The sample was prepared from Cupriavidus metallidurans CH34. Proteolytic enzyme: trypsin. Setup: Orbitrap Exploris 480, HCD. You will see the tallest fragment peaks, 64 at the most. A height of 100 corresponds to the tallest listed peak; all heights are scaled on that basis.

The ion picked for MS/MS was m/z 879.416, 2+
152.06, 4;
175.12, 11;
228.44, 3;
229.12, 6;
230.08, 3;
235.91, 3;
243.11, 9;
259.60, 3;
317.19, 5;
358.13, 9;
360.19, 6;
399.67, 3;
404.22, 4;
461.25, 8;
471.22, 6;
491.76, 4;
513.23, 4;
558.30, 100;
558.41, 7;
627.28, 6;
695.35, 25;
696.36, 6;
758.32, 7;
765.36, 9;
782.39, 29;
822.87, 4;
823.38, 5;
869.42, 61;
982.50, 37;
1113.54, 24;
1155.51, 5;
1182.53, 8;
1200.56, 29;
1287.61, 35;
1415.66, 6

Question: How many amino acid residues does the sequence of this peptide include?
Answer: 18 residues long.

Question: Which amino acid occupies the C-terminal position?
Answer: R, arginine.

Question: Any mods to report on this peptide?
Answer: No, nothing to report.

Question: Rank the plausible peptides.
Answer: LDGGQSSMLSSHPGSAAR (very strong)

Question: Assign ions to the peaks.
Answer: 175.12 y1, 317.19 y3, 404.22 y4, 461.25 y5, 558.30 y6, 695.35 y7, 782.39 y8, 869.42 y9, 982.50 y10, 491.76 y10²⁺, 1113.54 y11, 1200.56 y12, 1287.61 y13, 1415.66 y14, 765.36 y16²⁺, 822.87 y17²⁺, 229.12 b2, 471.22 b5, 627.28 b7-H2O, 758.32 b8-H2O, 1182.53 b12-H2O, 230.08 int. DGG, 243.11 int. GGQ, 358.13 int. DGGQ

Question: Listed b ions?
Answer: b2 and b5.

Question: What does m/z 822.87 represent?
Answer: That peak, m/z 822.87, is y17²⁺: the last 17 residues (DGGQSSMLSSHPGSAAR), charge 2+.

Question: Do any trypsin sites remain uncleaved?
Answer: No missed cleavages.